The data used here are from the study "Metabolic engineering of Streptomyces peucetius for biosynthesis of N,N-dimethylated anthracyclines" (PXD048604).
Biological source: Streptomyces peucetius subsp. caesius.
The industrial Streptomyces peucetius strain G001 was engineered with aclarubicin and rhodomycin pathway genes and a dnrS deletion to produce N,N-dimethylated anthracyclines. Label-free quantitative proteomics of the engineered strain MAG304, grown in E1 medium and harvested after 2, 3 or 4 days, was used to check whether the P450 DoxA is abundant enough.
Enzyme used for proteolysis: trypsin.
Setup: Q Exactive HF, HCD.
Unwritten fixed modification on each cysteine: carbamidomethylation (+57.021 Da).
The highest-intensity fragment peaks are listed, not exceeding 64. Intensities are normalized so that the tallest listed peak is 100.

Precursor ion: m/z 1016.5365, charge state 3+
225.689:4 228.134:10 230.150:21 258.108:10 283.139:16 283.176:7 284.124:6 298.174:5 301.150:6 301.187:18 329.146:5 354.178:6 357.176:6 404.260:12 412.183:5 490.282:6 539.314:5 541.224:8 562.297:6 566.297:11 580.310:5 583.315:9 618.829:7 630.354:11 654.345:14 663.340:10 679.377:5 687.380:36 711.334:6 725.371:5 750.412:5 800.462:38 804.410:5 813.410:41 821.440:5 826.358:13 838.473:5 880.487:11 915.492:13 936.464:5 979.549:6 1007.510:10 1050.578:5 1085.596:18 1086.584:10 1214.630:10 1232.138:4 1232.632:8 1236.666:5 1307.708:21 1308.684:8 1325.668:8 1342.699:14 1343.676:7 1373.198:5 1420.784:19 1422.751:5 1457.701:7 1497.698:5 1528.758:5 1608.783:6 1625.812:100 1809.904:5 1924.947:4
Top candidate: TKAPANPTTVAADAIPADQEGLDIGPETRK (0.90)
Modifications: none; Chemical formula: C130H215N37O47; Monoisotopic mass: 3046.5571 Da; Matched intensity: 67%; Bonds covered: 18 of 29; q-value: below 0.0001; Measured neutral mass: 3046.588 Da
Marked peaks: 230.150 is b2 | 258.108 is internal QE | 283.139 is internal PAN | 283.176 is b3-H2O | 284.124 is internal PAD | 301.187 is b3 | 329.146 is internal AADA | 354.178 is internal APAN | 357.176 is internal VAAD | 404.260 is y3 | 412.183 is internal PADQ | 541.224 is internal PADQE | 566.297 is b6-NH3 | 583.315 is b6 | 630.354 is y5 | 663.340 is b7-NH3 | 687.380 is y6 | 800.462 is y7 | 804.410 is y15-H2O^2 | 813.410 is y15^2 | 915.492 is y8 | 1085.596 is y10 | 1214.630 is y11 | 1325.668 is y26^2 | 1342.699 is y12 | 1373.198 is b28^2 | 1422.751 is b15 | 1457.701 is y13 | 1528.758 is y14 | 1608.783 is y15-NH3 | 1625.812 is y15 | 1809.904 is y17 | 1924.947 is y18